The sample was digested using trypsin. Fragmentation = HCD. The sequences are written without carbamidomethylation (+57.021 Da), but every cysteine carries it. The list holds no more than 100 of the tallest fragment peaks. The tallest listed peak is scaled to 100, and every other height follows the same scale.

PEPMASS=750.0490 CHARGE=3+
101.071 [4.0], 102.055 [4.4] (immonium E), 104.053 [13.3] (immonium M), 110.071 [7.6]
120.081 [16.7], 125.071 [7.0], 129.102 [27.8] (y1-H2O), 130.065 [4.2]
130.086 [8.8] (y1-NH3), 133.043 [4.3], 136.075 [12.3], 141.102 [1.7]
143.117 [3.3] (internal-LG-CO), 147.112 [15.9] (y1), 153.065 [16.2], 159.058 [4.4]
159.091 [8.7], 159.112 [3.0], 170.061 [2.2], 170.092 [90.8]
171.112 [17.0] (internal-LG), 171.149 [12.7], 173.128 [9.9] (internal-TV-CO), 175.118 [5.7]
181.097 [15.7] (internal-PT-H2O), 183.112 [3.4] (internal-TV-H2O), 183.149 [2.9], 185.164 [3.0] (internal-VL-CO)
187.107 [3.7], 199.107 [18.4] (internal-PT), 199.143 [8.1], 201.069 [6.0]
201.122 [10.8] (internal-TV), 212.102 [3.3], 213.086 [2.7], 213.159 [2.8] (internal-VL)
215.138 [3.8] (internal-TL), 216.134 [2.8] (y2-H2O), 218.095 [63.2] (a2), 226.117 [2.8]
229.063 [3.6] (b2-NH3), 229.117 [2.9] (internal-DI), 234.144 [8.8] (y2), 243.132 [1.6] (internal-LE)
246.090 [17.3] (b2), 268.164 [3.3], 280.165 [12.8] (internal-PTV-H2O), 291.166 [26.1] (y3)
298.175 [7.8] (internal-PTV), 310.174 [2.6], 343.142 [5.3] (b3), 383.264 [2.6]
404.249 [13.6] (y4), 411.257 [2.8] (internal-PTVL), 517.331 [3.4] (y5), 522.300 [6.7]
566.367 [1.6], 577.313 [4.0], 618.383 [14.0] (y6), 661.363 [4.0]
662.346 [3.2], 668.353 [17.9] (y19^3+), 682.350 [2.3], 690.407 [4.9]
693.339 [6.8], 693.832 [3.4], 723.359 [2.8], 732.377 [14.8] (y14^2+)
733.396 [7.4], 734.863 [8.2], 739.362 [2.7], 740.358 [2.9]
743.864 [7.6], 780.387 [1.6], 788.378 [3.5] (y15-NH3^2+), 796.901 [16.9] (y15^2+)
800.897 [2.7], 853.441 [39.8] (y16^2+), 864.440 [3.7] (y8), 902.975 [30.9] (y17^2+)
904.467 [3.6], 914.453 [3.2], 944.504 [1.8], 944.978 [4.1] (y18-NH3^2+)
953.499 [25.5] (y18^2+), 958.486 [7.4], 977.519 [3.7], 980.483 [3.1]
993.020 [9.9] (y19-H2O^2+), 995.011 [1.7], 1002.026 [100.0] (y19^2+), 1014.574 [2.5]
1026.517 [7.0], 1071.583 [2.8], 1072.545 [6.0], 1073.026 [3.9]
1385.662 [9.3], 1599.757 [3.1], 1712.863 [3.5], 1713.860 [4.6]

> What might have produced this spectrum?
* NMPTVLETGRGDIMDTLLGSK, probability 0.99